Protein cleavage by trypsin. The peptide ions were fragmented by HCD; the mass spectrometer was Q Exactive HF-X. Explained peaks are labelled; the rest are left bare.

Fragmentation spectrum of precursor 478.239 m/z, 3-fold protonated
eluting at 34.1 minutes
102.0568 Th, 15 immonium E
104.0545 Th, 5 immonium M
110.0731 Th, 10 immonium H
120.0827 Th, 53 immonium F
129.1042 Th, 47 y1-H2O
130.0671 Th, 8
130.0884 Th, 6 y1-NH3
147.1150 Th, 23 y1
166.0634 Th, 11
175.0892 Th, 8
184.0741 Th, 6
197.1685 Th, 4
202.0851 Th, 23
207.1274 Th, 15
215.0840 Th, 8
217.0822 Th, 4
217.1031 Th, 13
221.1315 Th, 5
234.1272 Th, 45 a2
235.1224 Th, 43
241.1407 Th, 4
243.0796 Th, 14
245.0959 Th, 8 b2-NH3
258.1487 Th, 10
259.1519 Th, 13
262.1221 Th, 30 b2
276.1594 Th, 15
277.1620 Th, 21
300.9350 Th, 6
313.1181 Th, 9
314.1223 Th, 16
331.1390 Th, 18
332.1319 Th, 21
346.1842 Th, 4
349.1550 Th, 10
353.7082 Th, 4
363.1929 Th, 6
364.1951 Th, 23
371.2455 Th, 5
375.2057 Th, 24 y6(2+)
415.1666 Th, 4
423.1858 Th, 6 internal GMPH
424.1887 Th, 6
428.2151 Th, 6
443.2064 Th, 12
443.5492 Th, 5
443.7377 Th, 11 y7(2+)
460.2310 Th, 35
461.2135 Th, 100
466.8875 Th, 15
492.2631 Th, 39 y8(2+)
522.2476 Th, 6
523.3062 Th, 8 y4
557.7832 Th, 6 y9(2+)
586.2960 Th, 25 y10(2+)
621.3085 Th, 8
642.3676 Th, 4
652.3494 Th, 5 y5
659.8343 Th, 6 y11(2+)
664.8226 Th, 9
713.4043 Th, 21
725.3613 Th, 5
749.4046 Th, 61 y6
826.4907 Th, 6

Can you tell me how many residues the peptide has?
12 amino acid residues.

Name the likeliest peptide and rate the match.
NFGMPHPEGYRK (99%)

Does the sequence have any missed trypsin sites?
n = 1; after R11.

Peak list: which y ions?
y1, y4, y5, y6, y7, y8, y9, y10 and y11.

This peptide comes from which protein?
Acetyl-coenzyme A carboxylase carboxyl transferase subunit alpha (accA, A0A1D2LE85, Brochothrix thermosphacta), residues 127 to 138.